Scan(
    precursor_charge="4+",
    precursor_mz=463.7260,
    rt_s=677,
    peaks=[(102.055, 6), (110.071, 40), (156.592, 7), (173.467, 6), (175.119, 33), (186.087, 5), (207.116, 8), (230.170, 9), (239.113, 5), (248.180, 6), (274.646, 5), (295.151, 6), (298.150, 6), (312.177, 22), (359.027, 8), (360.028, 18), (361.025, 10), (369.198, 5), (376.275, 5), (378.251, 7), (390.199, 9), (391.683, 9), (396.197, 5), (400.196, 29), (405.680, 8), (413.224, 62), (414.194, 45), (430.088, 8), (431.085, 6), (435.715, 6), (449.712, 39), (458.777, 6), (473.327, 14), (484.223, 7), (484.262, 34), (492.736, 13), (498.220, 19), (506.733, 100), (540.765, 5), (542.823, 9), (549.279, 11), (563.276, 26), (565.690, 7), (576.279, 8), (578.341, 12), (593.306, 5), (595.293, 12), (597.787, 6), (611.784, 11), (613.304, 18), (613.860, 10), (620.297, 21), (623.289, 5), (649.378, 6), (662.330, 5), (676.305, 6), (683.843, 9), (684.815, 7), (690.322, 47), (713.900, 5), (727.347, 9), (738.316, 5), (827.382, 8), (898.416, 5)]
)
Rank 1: [+229.1629]-C[+57.0215]WNHANLNEATHR - almost certain
Chemical formula: C75[13C]4H119N26[15N]O23S | Explained intensity: 71% | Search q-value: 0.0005 | Organism: Chaetomium thermophilum | Residues the ladder does not order: none
Peak labels: {"102.055": "immonium E", "110.071": "immonium H", "156.592": "y2++", "175.119": "y1", "186.087": "AN internal", "207.116": "y3++", "230.170": "cleaved tag", "239.113": "TH internal", "295.151": "y2-NH3", "298.150": "y5-H2O++", "312.177": "y2", "390.199": "b1", "396.197": "y3-NH3", "405.680": "b4-NH3++", "413.224": "y3", "414.194": "b4++", "449.712": "b5++", "484.262": "y4", "498.220": "b6-NH3++", "506.733": "b6++", "563.276": "b7++", "576.279": "b2", "595.293": "y5-H2O", "611.784": "b8-NH3++", "613.304": "y5", "620.297": "b8++", "662.330": "a3", "676.305": "b9-NH3++", "684.815": "b9++", "690.322": "b3", "727.347": "y6", "827.382": "b4", "898.416": "b5"}

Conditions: The biological material was derived from Thermochaetoides thermophila. Conditions of this sample: strain: CGMCC 3.17990; material: mycelium; medium: CCM medium; time: 3 days growth; temperature: 30, 50 and 55 °C mixed in one TMT set; fraction: 5. The protease here was trypsin. Measured on Q Exactive Plus (HCD).